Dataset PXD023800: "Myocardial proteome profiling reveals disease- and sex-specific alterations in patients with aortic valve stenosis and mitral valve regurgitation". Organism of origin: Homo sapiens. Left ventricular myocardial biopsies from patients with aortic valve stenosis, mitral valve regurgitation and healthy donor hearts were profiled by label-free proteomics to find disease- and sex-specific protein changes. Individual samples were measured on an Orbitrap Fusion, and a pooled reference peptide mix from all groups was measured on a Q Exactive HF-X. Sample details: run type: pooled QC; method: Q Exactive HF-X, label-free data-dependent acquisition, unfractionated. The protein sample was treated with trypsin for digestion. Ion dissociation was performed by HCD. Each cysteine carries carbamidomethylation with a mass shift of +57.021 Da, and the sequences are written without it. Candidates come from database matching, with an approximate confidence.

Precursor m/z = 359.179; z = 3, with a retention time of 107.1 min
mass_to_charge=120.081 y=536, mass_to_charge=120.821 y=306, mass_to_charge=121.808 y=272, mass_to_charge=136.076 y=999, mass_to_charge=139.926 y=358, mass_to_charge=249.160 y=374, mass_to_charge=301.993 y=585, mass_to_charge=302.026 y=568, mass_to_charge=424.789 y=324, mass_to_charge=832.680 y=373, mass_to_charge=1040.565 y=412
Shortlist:
  QAAELCVER [toss-up, 60%]
Peak annotations: none made